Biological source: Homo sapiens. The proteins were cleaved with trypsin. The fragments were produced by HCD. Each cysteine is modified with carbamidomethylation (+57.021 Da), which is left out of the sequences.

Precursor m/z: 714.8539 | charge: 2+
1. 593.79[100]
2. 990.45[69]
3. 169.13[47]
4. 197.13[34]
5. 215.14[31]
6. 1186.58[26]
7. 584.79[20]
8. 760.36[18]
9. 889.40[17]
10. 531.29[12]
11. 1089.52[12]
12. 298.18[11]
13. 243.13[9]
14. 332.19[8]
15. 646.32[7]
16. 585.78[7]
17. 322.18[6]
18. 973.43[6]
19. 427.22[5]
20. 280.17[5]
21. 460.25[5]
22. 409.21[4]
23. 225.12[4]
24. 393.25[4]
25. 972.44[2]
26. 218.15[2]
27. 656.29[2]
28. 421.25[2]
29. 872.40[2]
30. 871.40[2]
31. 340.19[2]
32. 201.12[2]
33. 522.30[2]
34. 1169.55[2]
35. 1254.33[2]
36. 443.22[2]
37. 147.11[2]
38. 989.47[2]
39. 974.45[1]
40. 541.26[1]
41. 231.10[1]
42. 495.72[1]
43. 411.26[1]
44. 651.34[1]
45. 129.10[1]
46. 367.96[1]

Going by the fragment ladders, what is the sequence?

Precursor at m/z 714.8539 and 2+, hence neutral mass 1427.693 Da.

y ladder as read from the C-terminus, with water plus a proton (19.018) as the base:
y1 147.11: +128.09 = K
y2 218.15: +71.04 = A
y3 332.19: +114.04 = N
y4 460.25: +128.06 = Q
y5 531.29: +71.04 = A
y6 646.32: +115.03 = possibly D
y7 760.36: +114.04 = N
y8 889.40: +129.04 = E
y9 990.45: +101.05 = T
y10 1089.52: +99.07 = V
y11 1186.58: +97.06 = P
Delta (MH+ - last y): 242.12 = a gap that fits E + L/I, or K + N, or N + Q (order open)

Reading from the N-terminal end, the b series starts at a proton (1.007):
b2 243.13: +242.12 = a gap that fits E + L/I, or K + N (order open)
b3 340.19: +97.06 = P

Partial sequence: [gap 242.12]PVTEN[gap 115.03]AQNAK.

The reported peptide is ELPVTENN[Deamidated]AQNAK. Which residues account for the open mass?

242.12: EL, 242.127 by calculation
115.03: N[Deamidated], 115.027 by calculation
Whole peptide: calculated 1427.689 Da, measured 1427.693.

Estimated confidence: 98%
Fragment matches: y11^2+ 593.79; y9 990.45; int. PV-CO 169.13; int. PV 197.13; a2 215.14; y11 1186.58; y11-H2O^2+ 584.79; y7 760.36; y8 889.40; y5 531.29; y10 1089.52; int. PVT 298.18; b2 243.13; y3 332.19; y6 646.32; b3-H2O 322.18; y9-NH3 973.43; int. PVTE 427.22; int. PVT-H2O 280.17; y4 460.25; b2-H2O 225.12; y9-H2O 972.44; y2 218.15; int. PVTENN[Deamidated] 656.29; b4-H2O 421.25; y8-H2O isotope 872.40; y8-H2O 871.40; b3 340.19; y2-NH3 201.12; b5-H2O 522.30; y11-NH3 1169.55; y4-NH3 443.22; y1 147.11; int. PVTEN 541.26; int. TE 231.10; int. LPVT 411.26; b6-H2O 651.34; y1-H2O 129.10